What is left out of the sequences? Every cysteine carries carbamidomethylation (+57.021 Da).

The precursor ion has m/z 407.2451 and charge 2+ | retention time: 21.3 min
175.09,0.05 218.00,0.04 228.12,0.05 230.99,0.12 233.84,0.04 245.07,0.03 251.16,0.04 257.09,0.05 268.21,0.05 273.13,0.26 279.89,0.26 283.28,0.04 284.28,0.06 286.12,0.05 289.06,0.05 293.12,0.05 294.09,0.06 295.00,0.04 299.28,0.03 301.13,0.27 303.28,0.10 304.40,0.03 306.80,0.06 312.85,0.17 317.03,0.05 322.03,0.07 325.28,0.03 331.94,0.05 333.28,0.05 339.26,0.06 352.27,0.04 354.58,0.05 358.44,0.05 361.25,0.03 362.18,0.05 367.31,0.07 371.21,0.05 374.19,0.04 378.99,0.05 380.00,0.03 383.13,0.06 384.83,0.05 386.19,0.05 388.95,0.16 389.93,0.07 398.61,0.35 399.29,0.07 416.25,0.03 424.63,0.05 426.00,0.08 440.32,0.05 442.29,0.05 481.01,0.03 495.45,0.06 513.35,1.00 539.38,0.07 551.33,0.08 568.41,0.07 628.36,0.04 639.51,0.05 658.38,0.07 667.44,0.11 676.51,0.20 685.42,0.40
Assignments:
m/z 303.28: y3
m/z 416.25: y4
m/z 513.35: y5
m/z 628.36: y6
m/z 685.42: y7
m/z 301.13: b3
m/z 568.41: b6
m/z 667.44: b7
m/z 283.28: b3-H2O
m/z 284.28: b3-NH3
m/z 551.33: b6-NH3
m/z 273.13: a3
m/z 398.61: precursor-H2O 2+
Candidate peptides:
#1 KGDPIGVK | 99%
Chemical formula: C36H64N10O11; Precursor error: +0.1 ppm; Bond coverage: 7 of 7; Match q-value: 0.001; Observed mass: 812.476 Da; Order not shown by the fragments: none

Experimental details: Sample details: run type: fraction series; organism: Candidatus Nanohaloarchaeum antarcticus with Halorubrum lacusprofundi (enrichment co-culture); material: cells (whole cell protein extract); extract: SDS-PAGE gel slice, in-gel trypsin digest; fraction: gel slice above 315 kDa. enzyme=trypsin. The peptides were measured on Orbitrap Fusion Lumos. The fragment scans are low resolution (about ±0.5 m/z).